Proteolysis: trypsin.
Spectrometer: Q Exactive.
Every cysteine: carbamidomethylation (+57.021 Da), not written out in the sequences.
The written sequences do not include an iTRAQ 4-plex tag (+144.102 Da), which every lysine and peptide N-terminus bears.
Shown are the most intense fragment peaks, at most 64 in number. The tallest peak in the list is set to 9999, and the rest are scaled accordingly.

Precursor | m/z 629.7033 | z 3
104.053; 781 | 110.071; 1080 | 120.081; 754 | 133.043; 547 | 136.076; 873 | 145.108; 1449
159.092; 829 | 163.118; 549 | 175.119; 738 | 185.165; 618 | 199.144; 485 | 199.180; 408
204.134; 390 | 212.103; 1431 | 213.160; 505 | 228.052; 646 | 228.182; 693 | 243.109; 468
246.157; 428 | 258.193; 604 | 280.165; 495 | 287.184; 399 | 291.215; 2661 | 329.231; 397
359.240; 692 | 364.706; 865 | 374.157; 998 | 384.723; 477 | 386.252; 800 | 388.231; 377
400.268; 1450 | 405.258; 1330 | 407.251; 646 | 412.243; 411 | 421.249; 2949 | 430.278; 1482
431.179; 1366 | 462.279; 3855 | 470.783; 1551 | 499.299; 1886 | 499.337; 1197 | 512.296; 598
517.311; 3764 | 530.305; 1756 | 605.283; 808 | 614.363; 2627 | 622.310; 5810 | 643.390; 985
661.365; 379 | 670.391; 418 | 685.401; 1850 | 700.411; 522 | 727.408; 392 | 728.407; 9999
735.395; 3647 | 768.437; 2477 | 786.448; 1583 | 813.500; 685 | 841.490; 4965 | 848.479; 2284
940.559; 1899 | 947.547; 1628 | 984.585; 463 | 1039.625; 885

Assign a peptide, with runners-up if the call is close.
* TLASPNIVVILCGNK - very high

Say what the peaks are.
{"133.043": "imm(C(cam))", "145.108": "tag ion", "185.165": "int. IV-CO", "199.144": "int. VV", "212.103": "int. PN", "213.160": "int. IV", "246.157": "b1", "291.215": "y1", "359.240": "b2", "388.231": "y2-NH3", "405.258": "y2", "430.278": "b3", "462.279": "y3", "499.299": "b4-H2O", "517.311": "b4", "605.283": "y4-NH3", "614.363": "b5", "622.310": "y4", "700.411": "a6", "728.407": "b6", "735.395": "y5", "813.500": "a7", "841.490": "b7", "848.479": "y6", "940.559": "b8", "947.547": "y7", "1039.625": "b9"}

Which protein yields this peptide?
Ras-related protein Rab-4B (Rab4b, Q91ZR1), residues 108 to 122.